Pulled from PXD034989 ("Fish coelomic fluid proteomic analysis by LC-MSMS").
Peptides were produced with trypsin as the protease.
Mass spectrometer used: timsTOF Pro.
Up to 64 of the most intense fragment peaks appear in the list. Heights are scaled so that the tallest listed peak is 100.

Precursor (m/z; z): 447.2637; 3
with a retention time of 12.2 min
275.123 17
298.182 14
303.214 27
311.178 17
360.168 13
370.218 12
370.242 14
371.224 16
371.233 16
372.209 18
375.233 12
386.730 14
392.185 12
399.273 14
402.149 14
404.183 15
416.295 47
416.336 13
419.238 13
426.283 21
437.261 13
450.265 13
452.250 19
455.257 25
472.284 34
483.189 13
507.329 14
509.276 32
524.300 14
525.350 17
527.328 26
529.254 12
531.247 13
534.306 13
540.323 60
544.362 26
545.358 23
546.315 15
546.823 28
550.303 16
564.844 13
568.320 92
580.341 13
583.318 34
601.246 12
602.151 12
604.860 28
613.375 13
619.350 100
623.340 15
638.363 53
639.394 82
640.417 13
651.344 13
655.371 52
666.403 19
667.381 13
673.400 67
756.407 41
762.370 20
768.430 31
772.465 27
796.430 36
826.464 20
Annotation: 303.214 [y2]; 370.218 [b3]; 370.242 [int QLK]; 386.730 [y6 2+]; 399.273 [y3-NH3]; 416.295 [y3]; 437.261 [y7 2+]; 527.328 [y4-NH3]; 540.323 [a5]; 544.362 [y4]; 550.303 [b5-H2O]; 568.320 [b5]; 604.860 [y10-NH3 2+]; 613.375 [y10 2+]; 639.394 [a6]; 667.381 [b6]; 673.400 [y5]; 768.430 [a7]; 772.465 [y6]; 796.430 [b7]
Likeliest peptide: NVRPTVEQLKR
Assignment confidence: 0.99
Runners-up: none in contention
Elemental formula: C57H102N20O17; Precursor mass error: -2.9 ppm; Explained intensity: 42%; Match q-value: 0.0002; Residues the ladder does not order: V2-R3, K10-R11